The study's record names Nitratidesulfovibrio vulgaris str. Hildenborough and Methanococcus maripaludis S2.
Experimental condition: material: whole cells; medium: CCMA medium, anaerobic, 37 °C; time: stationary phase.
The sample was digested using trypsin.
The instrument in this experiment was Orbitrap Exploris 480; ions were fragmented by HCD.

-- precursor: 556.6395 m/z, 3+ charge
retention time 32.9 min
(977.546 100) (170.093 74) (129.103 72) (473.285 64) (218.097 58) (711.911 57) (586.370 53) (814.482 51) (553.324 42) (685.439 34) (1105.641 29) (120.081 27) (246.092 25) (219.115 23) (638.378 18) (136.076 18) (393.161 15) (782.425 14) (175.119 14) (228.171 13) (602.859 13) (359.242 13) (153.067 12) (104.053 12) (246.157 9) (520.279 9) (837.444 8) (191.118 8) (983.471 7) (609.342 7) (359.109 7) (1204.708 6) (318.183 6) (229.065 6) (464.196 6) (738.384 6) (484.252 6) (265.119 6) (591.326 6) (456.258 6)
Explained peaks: 175.119 is y1 +R | 246.157 is y2 +A | 359.242 is y3 +L | 473.285 is y4 +N | 586.370 is y5 +I | 685.439 is y6 +V | 814.482 is y7 +E | 977.546 is y8 +Y | 1105.641 is y9 +K | 553.324 is y9++ | 1204.708 is y10 +V | 602.859 is y10++ | 638.378 is y11++ +A | 711.911 is y12++ +F | 246.092 is b2 +NM | 393.161 is b3 +F | 464.196 is b4 +A | 983.471 is b8 | 456.258 is y4-NH3 | 229.065 is b2-NH3 | 218.097 is a2 | 191.118 is int(FA-CO) | 219.115 is int(FA) | 228.171 is int(VK) | 318.183 is int(FAV) | 520.279 is int(VKYE) | 104.053 is imm(M) | 120.081 is imm(F) | 136.076 is imm(Y)
Matches:
- NMFAVKYEVINLAR, probability 0.99
Chemical formula: C76H122N20O20S | Mass error: +6.1 ppm | Matched intensity: 77% | Bond coverage: 12 of 13 | Taxon: Nitratidesulfovibrio vulgaris | Observed mass: 1666.897 Da | Order not shown by the fragments: N1-M2